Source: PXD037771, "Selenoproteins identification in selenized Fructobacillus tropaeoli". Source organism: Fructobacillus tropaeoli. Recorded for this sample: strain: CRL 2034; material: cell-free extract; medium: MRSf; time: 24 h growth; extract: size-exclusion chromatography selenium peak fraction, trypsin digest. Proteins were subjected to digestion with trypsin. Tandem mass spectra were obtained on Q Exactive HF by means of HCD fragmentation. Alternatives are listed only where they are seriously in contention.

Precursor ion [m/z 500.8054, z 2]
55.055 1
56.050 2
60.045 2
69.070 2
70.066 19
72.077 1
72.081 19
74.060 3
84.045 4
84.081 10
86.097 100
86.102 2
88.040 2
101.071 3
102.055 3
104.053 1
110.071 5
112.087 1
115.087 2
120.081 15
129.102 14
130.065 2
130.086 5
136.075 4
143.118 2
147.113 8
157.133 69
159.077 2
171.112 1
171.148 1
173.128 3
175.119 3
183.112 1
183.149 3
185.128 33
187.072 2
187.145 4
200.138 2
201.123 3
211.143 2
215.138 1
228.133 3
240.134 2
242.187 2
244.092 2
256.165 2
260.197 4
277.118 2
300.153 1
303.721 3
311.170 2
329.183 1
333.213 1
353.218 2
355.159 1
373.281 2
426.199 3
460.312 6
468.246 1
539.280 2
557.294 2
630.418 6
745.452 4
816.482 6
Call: ALADGISLLK, 99%
Modified residues: none; Elemental formula: C45H81N11O14; Calculated mass: 999.5964 Da; Matched intensity: 69%; Cleavages seen: 7 of 9; Measured neutral mass: 999.596 Da; Termini: one end was not made by the enzyme
Explained peaks: 147.113 y1+ | 260.197 y2+ | 373.281 y3+ | 460.312 y4+ | 630.418 y6+ | 745.452 y7+ | 816.482 y8+ | 185.128 b2+ | 256.165 b3+ | 129.102 y1-H2O+ | 130.086 y1-NH3+ | 242.187 y2-H2O+ | 157.133 a2+ | 143.118 GI-CO internal | 159.077 AD-CO internal | 171.112 GI internal | 173.128 IS-CO internal | 183.112 IS-H2O internal | 187.072 AD internal | 201.123 IS internal | 244.092 ADG internal | 300.153 LAD internal | 60.045 immonium S | 84.081 immonium K-NH3 | 86.097 immonium L/I | 88.040 immonium D